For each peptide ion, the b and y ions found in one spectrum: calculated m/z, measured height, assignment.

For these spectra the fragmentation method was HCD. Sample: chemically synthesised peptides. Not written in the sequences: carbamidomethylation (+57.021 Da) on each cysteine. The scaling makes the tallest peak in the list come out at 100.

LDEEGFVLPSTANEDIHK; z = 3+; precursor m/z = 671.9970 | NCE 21
147.113	3	y1
229.118	57	b2
284.172	3	y2
358.161	24	b3
397.256	2	y3
464.230	3	y8++
487.203	24	b4
544.225	14	b5
556.273	100	y10++
612.815	63	y11++
662.349	53	y12++
691.293	11	b6
735.883	24	y13++
755.368	9	y6
764.394	84	y14++
790.362	27	b7
826.405	6	y7
828.915	36	y15++
893.436	67	y16++
903.446	13	b8
927.453	5	y8
950.950	38	y17++
1014.485	5	y9
1111.538	51	y10
1224.622	6	y11

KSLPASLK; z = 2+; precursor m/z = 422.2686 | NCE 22
147.113	14	y1
216.134	5	b2
258.163	1	y5++
260.197	3	y2
314.705	1	y6++
329.218	6	b3
347.229	2	y3
418.266	2	y4
497.308	3	b5
515.319	39	y5
584.340	4	b6
628.403	22	y6
697.424	14	b7
715.435	100	y7

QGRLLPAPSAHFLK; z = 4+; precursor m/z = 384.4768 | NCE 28
147.113	14	y1
171.598	1	b3++
228.140	4	b4++
260.197	6	y2
267.154	4	y7+++
272.666	6	y4++
284.682	7	b5++
308.184	1	y5++
323.184	25	y9+++
333.208	7	b6++
342.188	8	b3
351.700	3	y6++
368.727	2	b7++
376.881	1	b11+++
400.227	100	y7++
407.265	13	y3
435.745	11	y8++
455.272	20	b4
463.598	2	b13+++
469.614	1	y13+++
484.272	9	y9++
544.324	10	y4
564.817	2	b11++
568.357	19	b5
597.356	1	y11++
615.361	10	y5
702.393	24	y6
736.446	2	b7
799.446	49	y7
870.483	7	y8
967.536	1	y9

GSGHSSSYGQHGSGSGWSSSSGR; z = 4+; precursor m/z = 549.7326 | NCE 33
136.073	3	immonium Y
175.119	8	y1
202.082	1	b3
203.606	3	y4++
232.140	8	y2
247.122	5	y5++
290.638	6	y6++
319.172	32	y3
339.141	13	b4
406.204	74	y4
426.173	10	b5
493.237	96	y5
513.205	7	b6
539.554	2	b17+++
543.223	15	b11++
571.734	10	b12++
580.269	100	y6
600.237	6	b7
615.250	12	b13++
643.761	14	b14++
687.277	20	b15++
715.788	76	b16++
763.301	4	b8
766.348	3	y7
808.827	11	b17++
820.322	4	b9
852.343	5	b18++
948.381	9	b10
1085.439	3	b11

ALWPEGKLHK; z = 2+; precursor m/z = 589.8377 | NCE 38
147.113	24	y1
185.128	17	b2
284.172	38	y2
371.208	3	b3
397.256	19	y3
404.737	16	y7++
497.777	2	y8++
582.372	25	y5
711.415	19	y6
808.468	100	y7
994.547	7	y8

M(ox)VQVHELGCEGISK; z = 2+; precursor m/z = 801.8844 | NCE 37
147.113	29	y1
234.145	100	y2
247.111	34	b2
347.229	9	y3
375.170	67	b3
404.250	31	y4
474.238	15	b4
533.293	15	y5
565.269	28	y10++
611.297	13	b5
614.803	4	y11++
678.832	4	y12++
693.324	12	y6
728.367	3	y13++
740.340	20	b6
750.345	46	y7
853.424	13	b7
863.429	43	y8
910.445	10	b8
992.472	37	y9
1070.476	9	b9
1129.531	52	y10
1228.599	19	y11
1256.540	9	b11
1356.658	4	y12